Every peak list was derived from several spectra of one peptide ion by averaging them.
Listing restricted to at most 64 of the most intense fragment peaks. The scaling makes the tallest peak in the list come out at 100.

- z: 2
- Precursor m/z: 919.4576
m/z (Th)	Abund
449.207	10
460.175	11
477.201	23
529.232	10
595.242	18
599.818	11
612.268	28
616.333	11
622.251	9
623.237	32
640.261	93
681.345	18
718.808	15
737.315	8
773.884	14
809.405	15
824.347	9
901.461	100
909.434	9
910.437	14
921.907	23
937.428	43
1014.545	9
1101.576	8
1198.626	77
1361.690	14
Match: GYAGQYPSLPSTNQNLK - 0.99
Calculated monoisotopic mass: 1836.9006 Da
Explained intensity: 90%
Cleavages seen: 8 of 16
Peaks accounted for: a(5) (449.21) | b(5)-NH3 (460.18) | b(5) (477.20) | y(11) 2+ (599.82) | a(6) (612.27) | y(5) (616.33) | b(6)-H2O (622.25) | b(6)-NH3 (623.24) | b(6) (640.26) | y(12) 2+ (681.35) | b(7) (737.32) | y(14) 2+ (773.88) | y(15) 2+ (809.41) | b(8) (824.35) | y(8) (901.46) | a(9) (909.43) | precursor-H2O 2+ (910.44) | b(9) (937.43) | y(9) (1014.55) | y(10) (1101.58) | y(11) (1198.63) | y(12) (1361.69)

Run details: The material is from Zea mays. Fragmentation mode: CID.